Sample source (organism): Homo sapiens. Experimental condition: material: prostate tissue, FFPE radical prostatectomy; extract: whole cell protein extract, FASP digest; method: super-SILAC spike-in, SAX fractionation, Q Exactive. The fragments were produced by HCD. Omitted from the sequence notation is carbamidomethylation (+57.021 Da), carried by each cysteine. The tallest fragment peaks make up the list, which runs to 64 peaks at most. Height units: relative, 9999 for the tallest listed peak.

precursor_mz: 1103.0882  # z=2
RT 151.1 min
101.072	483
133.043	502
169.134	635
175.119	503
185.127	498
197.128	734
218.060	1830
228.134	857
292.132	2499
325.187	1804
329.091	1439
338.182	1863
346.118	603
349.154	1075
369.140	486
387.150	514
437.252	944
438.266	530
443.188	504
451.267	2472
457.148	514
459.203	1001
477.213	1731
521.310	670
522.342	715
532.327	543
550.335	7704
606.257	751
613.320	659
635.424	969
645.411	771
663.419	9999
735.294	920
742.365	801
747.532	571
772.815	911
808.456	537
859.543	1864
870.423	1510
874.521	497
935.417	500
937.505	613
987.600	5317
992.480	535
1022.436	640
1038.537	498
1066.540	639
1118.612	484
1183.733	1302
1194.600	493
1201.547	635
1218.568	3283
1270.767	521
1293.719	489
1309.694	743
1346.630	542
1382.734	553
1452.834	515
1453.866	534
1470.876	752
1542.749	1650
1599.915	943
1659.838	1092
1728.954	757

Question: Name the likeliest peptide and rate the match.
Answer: ISHLVLPVQPVSSIEEQGCL
Confidence: 99%

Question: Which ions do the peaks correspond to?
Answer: 101.072 [imm Q], 133.043 [imm C(cam)], 169.134 [int PV-CO], 197.128 [int PV], 218.060 [int GC], 228.134 [int VQ], 292.132 [y2], 325.187 [int PVQ], 338.182 [b3], 346.118 [int QGC], 349.154 [y3], 369.140 [int EEQ-H2O], 387.150 [int EEQ], 437.252 [int SHLV], 451.267 [b4], 459.203 [y4-H2O], 477.213 [y4], 521.310 [int PVQPV], 522.342 [a5], 532.327 [b5-H2O], 550.335 [b5], 606.257 [y5], 613.320 [int PVSSIE], 635.424 [a6], 645.411 [b6-H2O], 663.419 [b6], 735.294 [y6], 859.543 [b8], 935.417 [y8], 987.600 [b9], 1183.733 [b11], 1201.547 [y11-NH3], 1218.568 [y11], 1346.630 [y12], 1470.876 [b14], 1542.749 [y14], 1599.915 [b15], 1728.954 [b16]

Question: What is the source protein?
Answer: Torsin-1A-interacting protein 2 (TOR1AIP2, Q8NFQ8), residues 450 to 469.

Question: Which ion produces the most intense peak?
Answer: m/z 663.419, ion b6, the first 6 residues (ISHLVL), charge 1+.

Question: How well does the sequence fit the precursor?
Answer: The calculated m/z comes out at 1103.0828, for an error of +4.9 ppm.

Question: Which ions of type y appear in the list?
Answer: y2, y3, y4, y5, y6, y8, y11, y12 and y14.